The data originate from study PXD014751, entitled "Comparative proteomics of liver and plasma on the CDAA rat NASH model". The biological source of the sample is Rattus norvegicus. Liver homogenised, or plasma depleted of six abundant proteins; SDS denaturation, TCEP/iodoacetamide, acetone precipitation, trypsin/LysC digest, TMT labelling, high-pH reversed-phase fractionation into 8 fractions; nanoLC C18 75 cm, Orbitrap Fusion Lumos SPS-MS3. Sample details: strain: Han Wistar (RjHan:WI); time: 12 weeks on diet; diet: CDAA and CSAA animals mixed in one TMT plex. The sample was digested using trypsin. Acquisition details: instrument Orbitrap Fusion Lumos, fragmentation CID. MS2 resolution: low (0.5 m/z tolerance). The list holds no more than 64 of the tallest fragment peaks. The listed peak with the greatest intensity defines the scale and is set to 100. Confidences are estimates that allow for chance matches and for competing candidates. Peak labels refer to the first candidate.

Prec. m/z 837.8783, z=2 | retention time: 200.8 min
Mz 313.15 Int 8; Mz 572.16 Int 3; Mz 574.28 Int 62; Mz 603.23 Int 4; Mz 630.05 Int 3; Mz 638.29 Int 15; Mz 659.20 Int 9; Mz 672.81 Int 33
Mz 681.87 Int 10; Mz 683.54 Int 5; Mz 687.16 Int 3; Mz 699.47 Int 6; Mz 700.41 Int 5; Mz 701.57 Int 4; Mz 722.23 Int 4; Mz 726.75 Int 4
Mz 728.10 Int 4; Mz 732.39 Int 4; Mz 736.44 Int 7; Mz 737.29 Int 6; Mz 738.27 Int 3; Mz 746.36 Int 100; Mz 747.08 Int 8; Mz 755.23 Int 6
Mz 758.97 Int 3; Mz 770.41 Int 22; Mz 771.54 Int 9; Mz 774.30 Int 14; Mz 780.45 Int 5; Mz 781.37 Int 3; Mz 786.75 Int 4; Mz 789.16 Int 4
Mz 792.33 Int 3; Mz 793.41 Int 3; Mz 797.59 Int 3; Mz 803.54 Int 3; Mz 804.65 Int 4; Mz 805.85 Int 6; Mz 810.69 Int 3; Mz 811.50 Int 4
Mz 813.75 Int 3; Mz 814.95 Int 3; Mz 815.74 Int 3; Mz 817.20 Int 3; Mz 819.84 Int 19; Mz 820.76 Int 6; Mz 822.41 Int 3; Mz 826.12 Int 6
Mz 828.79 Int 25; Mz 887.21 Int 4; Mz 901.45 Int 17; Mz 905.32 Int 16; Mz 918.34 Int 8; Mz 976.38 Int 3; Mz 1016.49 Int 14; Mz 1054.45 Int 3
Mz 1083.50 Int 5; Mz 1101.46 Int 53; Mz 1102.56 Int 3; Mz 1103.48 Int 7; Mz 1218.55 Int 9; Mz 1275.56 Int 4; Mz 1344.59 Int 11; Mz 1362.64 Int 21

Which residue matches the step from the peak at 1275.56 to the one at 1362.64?
The step is 87.08; serine (S) has residue mass 87.03 and matches it.

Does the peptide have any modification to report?
Yes: a TMT 6/10/11-plex tag on the N-terminus.

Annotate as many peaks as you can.
y2 313.15, y5 572.16, y6 659.20, y7 774.30, y8 905.32, y10 1101.46, b3 574.28, b5 770.41, b6 901.45, b7 1016.49, b8 1103.48, b9 1218.55, b10 1275.56, b11 1362.64, y10-18 1083.50, b11-18 1344.59, precursor-18^2 828.79, b5 isotope 771.54, y10 isotope 1102.56

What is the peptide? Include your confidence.
(tmt)-NTEPVMDSDGSFF, confident, 99%

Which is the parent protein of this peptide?
Ig gamma-2B chain C region (Igh-1a, P20761), residues 279 to 291 (shared; other genes: 2).

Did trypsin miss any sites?
Count: 0.

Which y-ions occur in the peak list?
y2, y5, y6, y7, y8 and y10.

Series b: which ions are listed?
b3, b5, b6, b7, b8, b9, b10 and b11.